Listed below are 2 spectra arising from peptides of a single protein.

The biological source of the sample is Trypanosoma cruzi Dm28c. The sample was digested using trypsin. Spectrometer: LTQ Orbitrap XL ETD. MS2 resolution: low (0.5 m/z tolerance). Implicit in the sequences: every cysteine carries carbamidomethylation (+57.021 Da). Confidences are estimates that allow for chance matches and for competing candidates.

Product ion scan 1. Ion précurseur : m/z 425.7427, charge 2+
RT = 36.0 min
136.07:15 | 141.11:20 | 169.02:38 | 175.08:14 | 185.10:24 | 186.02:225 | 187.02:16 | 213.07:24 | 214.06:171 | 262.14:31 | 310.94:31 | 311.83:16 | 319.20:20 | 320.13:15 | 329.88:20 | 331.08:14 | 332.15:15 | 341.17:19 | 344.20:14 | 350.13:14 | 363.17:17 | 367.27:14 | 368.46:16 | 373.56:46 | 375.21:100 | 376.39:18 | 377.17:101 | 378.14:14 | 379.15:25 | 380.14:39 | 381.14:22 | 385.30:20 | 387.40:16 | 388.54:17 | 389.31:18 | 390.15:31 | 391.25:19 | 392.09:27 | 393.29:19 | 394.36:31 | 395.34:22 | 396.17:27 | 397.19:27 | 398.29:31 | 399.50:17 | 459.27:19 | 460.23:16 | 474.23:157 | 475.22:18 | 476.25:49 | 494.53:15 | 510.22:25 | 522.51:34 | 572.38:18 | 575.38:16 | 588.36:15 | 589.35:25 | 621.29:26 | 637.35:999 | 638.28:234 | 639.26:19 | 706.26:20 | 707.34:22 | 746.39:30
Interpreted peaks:
y2 +SR 262.14
y3 +I 375.21
y4 +V 474.23
y5 +Y 637.35
y5^2 319.20
b2 +NV 214.06
b3 +Y 377.17
b4 +V 476.25
b5 +I 589.35
a2 186.02
y3 isotope 376.39
b3 isotope 378.14
y4 isotope 475.22
y5 isotope 638.28
Possible peptides:
1) NVYVISR (0.99)

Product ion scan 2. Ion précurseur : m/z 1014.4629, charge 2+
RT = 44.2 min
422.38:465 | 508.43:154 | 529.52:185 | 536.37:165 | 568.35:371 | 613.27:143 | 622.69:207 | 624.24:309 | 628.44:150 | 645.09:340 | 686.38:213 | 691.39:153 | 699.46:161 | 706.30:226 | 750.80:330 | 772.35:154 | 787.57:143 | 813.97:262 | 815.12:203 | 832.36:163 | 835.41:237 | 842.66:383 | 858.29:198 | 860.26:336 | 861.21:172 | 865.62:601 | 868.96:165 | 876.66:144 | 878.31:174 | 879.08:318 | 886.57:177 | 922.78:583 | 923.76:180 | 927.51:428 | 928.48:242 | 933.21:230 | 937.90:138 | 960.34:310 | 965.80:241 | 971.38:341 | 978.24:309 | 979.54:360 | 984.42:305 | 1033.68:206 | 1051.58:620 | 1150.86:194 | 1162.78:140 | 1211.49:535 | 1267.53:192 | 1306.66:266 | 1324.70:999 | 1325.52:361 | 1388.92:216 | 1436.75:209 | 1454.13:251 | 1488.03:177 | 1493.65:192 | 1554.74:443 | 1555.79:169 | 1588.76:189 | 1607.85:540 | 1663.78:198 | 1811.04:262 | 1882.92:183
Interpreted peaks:
y4 422.38
y6 +SL 622.69
y7 +Q 750.80
y8 +D 865.62
y9 +G 922.78
y10 +E 1051.58
y12 +SE 1267.53
y13 +G 1324.70
y15 +TE 1554.74
y17^2 +MA 879.08
b15 1493.65
b17 +LG 1663.78
b18 +F 1811.04
y10-H2O 1033.68
y13-H2O 1306.66
y14-NH3 1436.75
b7-H2O 686.38
b16-H2O 1588.76
y9 isotope 923.76
y13 isotope 1325.52
y15 isotope 1555.79
Possible peptides:
1) TAVMATEGSEEGDQSLGFAK (0.99)

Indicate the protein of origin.
H(+)-exporting diphosphatase (TCDM_04844, V5BFF6).

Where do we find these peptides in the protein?
NVYVISR (122-128), TAVMATEGSEEGDQSLGFAK (213-232).

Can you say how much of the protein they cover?
27/814 residues (3%).